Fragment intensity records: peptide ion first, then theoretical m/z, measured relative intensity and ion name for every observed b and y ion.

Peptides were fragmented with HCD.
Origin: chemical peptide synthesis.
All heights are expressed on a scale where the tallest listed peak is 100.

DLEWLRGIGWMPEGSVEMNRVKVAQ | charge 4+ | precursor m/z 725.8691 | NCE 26
Mz:147.0764; intensity:22; annotation:y1
Mz:159.0946; intensity:9; annotation:imm(W)
Mz:218.1135; intensity:3; annotation:y2
Mz:229.1183; intensity:11; annotation:b2
Mz:317.1819; intensity:2; annotation:y3
Mz:358.1609; intensity:5; annotation:b3
Mz:515.2681; intensity:47; annotation:y14+++
Mz:544.2402; intensity:1; annotation:b4
Mz:558.9482; intensity:6; annotation:y15+++
Mz:587.3240; intensity:2; annotation:y10++
Mz:613.8195; intensity:8; annotation:b10++
Mz:659.3508; intensity:12; annotation:y12++
Mz:679.3397; intensity:5; annotation:b11++
Mz:723.8721; intensity:5; annotation:y13++
Mz:748.7174; intensity:2; annotation:y20+++
Mz:772.3985; intensity:100; annotation:y14++
Mz:786.4120; intensity:5; annotation:y21+++
Mz:813.4254; intensity:2; annotation:b6
Mz:837.9188; intensity:8; annotation:y15++
Mz:848.4385; intensity:8; annotation:y22+++
Mz:870.4468; intensity:4; annotation:b7
Mz:891.4527; intensity:10; annotation:y23+++
Mz:945.5298; intensity:2; annotation:y8
Mz:959.4691; intensity:6; annotation:y17++
Mz:983.5309; intensity:5; annotation:b8
Mz:1016.0112; intensity:2; annotation:y18++
Mz:1040.5524; intensity:8; annotation:b9
Mz:1226.6317; intensity:9; annotation:b10
Mz:1357.6721; intensity:5; annotation:b11

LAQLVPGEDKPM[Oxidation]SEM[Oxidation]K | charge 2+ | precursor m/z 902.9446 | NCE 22
Mz:294.1482; intensity:2; annotation:y2
Mz:313.1870; intensity:10; annotation:b3
Mz:426.2711; intensity:26; annotation:b4
Mz:525.3395; intensity:75; annotation:b5
Mz:640.7785; intensity:13; annotation:y11++
Mz:690.3127; intensity:9; annotation:y12++
Mz:754.3110; intensity:5; annotation:y6
Mz:808.4564; intensity:3; annotation:b8
Mz:810.8840; intensity:8; annotation:y14++
Mz:882.4059; intensity:3; annotation:y7
Mz:923.4833; intensity:3; annotation:b9
Mz:1183.4969; intensity:2; annotation:y10
Mz:1280.5497; intensity:100; annotation:y11
Mz:1379.6182; intensity:5; annotation:y12

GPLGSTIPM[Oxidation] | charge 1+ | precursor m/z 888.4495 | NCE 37
Mz:155.0815; intensity:19; annotation:b2
Mz:166.0532; intensity:18; annotation:y1
Mz:263.1060; intensity:100; annotation:y2
Mz:268.1656; intensity:31; annotation:b3
Mz:325.1870; intensity:20; annotation:b4
Mz:376.1901; intensity:5; annotation:y3
Mz:412.2191; intensity:6; annotation:b5
Mz:477.2378; intensity:17; annotation:y4
Mz:513.2667; intensity:5; annotation:b6
Mz:626.3508; intensity:1; annotation:b7

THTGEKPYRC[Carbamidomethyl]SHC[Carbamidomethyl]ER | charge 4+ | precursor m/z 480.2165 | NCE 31
Mz:175.1190; intensity:6; annotation:y1
Mz:239.1139; intensity:57; annotation:b2
Mz:301.1292; intensity:6; annotation:y4++
Mz:340.1616; intensity:4; annotation:b3
Mz:422.1819; intensity:23; annotation:y9+++
Mz:464.1922; intensity:14; annotation:y3
Mz:464.8802; intensity:15; annotation:y10+++
Mz:526.2256; intensity:6; annotation:b5
Mz:526.9015; intensity:17; annotation:y12+++
Mz:560.5841; intensity:100; annotation:y13+++
Mz:584.2427; intensity:7; annotation:y8++
Mz:632.7691; intensity:98; annotation:y9++
Mz:696.8166; intensity:9; annotation:y10++
Mz:761.3379; intensity:5; annotation:y11++
Mz:789.8486; intensity:3; annotation:y12++

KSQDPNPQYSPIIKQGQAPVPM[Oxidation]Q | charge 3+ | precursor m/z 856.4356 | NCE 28
Mz:147.0764; intensity:8; annotation:y1
Mz:230.1135; intensity:2; annotation:b4++
Mz:294.1118; intensity:11; annotation:y2
Mz:344.1928; intensity:1; annotation:b3
Mz:384.1878; intensity:1; annotation:b7++
Mz:391.1646; intensity:100; annotation:y3
Mz:459.2198; intensity:13; annotation:b4
Mz:490.2330; intensity:1; annotation:y4
Mz:529.7487; intensity:1; annotation:b9++
Mz:556.2725; intensity:1; annotation:b5
Mz:573.2647; intensity:1; annotation:b10++
Mz:587.2858; intensity:5; annotation:y5
Mz:621.7911; intensity:1; annotation:b11++
Mz:658.3229; intensity:2; annotation:y6
Mz:670.3155; intensity:9; annotation:b6
Mz:678.3331; intensity:1; annotation:b12++
Mz:862.9520; intensity:1; annotation:b15++
Mz:891.4626; intensity:1; annotation:b16++
Mz:895.4268; intensity:3; annotation:b8
Mz:955.4919; intensity:2; annotation:b17++
Mz:991.0105; intensity:6; annotation:b18++
Mz:1039.5369; intensity:2; annotation:b19++
Mz:1058.4901; intensity:4; annotation:b9
Mz:1089.0712; intensity:22; annotation:b20++
Mz:1099.5564; intensity:1; annotation:y10
Mz:1145.5222; intensity:5; annotation:b10
Mz:1211.1152; intensity:2; annotation:b22++
Mz:1355.6591; intensity:2; annotation:b12
Mz:1468.7430; intensity:2; annotation:b13

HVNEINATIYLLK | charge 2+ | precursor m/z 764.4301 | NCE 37
Mz:147.1128; intensity:48; annotation:y1
Mz:237.1346; intensity:100; annotation:b2
Mz:260.1969; intensity:46; annotation:y2
Mz:351.1775; intensity:11; annotation:b3
Mz:354.1772; intensity:8; annotation:b6++
Mz:373.2809; intensity:19; annotation:y3
Mz:389.6957; intensity:13; annotation:b7++
Mz:440.2196; intensity:12; annotation:b8++
Mz:480.2201; intensity:34; annotation:b4
Mz:536.3442; intensity:34; annotation:y4
Mz:593.3042; intensity:31; annotation:b5
Mz:649.4283; intensity:11; annotation:y5
Mz:707.3471; intensity:26; annotation:b6
Mz:750.4760; intensity:6; annotation:y6
Mz:778.3842; intensity:25; annotation:b7
Mz:821.5131; intensity:6; annotation:y7
Mz:879.4319; intensity:44; annotation:b8
Mz:935.5560; intensity:11; annotation:y8
Mz:992.5160; intensity:40; annotation:b9
Mz:1048.6401; intensity:5; annotation:y9
Mz:1155.5793; intensity:25; annotation:b10
Mz:1177.6827; intensity:2; annotation:y10
Mz:1268.6633; intensity:3; annotation:b11
Mz:1291.7256; intensity:15; annotation:y11
Mz:1390.7941; intensity:5; annotation:y12